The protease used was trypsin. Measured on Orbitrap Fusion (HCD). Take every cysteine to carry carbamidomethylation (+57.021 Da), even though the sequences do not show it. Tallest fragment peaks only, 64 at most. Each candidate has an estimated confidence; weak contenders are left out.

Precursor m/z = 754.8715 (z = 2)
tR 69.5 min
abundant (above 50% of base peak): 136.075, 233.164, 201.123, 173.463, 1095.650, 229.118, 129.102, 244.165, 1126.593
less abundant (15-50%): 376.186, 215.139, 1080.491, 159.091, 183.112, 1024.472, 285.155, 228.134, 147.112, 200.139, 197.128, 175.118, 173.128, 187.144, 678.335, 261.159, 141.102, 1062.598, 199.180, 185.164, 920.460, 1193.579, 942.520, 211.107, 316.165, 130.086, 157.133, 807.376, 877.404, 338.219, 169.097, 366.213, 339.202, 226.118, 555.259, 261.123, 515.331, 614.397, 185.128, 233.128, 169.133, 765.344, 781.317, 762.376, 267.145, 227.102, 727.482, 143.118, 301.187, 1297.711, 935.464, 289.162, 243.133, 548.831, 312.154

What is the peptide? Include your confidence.
1) APFICIEPWYGR	confident

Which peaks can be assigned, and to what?
y1 175.118, y5 678.335, y6 807.376, y7 920.460, y8 1080.491, y9 1193.579, b2 169.097, b3 316.165, a2 141.102, imm Y 136.075, imm W 159.091

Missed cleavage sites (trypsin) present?
None.

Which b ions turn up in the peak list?
b2 and b3.

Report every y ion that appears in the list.
y1, y5, y6, y7, y8 and y9.

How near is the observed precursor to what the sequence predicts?
m/z calculated: 754.8714. Resulting error: +0.2 ppm.